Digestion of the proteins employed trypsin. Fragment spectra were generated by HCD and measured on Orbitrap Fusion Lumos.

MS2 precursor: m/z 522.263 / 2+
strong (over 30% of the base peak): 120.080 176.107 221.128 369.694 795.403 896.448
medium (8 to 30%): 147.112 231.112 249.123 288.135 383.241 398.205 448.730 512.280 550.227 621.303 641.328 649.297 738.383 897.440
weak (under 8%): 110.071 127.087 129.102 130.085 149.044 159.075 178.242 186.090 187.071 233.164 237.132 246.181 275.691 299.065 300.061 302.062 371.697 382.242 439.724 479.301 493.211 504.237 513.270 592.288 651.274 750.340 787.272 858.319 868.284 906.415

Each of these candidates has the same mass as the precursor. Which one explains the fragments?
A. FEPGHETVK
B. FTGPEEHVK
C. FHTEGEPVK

The answer is B, FTGPEEHVK. Compare the matched b and y ions: 4 for A, 12 for B and 4 for C.

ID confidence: 99%
Peaks accounted for: 110.071 [imm. H], 120.080 [imm. F], 129.102 [y1-H2O], 130.085 [y1-NH3], 147.112 [y1], 159.075 [int(TG)], 221.128 [a2], 231.112 [b2-H2O], 246.181 [y2], 249.123 [b2], 288.135 [b3-H2O], 369.694 [y6 2+], 383.241 [y3], 398.205 [y7 2+], 439.724 [y8-H2O 2+], 448.730 [y8 2+], 512.280 [y4], 641.328 [y5], 738.383 [y6], 795.403 [y7], 896.448 [y8]